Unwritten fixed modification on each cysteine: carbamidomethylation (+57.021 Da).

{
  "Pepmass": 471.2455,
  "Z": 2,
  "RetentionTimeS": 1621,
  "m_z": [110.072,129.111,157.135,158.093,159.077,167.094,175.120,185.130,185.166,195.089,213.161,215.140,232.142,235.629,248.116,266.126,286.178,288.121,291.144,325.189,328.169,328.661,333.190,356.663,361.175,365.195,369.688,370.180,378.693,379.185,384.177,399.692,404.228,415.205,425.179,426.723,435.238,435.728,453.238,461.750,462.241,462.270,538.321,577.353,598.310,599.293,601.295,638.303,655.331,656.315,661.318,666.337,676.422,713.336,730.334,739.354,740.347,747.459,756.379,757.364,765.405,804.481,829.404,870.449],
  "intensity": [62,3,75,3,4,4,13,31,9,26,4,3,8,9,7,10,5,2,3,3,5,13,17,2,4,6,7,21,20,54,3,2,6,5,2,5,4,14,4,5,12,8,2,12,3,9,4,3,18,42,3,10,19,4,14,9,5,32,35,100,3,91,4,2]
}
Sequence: ALTGQ(deam)HTGR [very high]
Theoretical neutral mass: 940.4726 Da
Precursor error: +4.0 ppm
Cleavages seen: 8 of 8
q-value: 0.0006
Protein's organism: Rhizobium etli
Precursor neutral mass: 940.476 Da
Order not shown by the fragments: none
Assignments:
110.072	immonium H
157.135	a2
158.093	y1-NH3
159.077	TG internal
175.120	y1
185.130	b2
215.140	LT internal
232.142	y2
235.629	y4 2+
286.178	b3
288.121	TGQ(deam) internal
291.144	y5-H2O 2+
325.189	b4-H2O
328.661	y6 2+
333.190	y3
370.180	y7-H2O 2+
379.185	y7 2+
425.179	TGQ(deam)H internal
426.723	y8-H2O 2+
435.728	y8 2+
462.241	p-H2O 2+
599.293	y5
638.303	y6-H2O
656.315	y6
739.354	y7-H2O
757.364	y7
870.449	y8

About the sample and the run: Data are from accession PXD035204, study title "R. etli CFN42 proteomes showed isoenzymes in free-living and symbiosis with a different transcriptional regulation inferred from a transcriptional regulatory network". The sample originates from Rhizobium etli CFN 42. Experimental condition: strain: CFN42; material: bacteroids from root nodules; setting: symbiosis with Phaseolus vulgaris; time: 18 days post-inoculation. The enzyme used for digestion was trypsin. The instrument in this experiment was LTQ; ions were fragmented by HCD.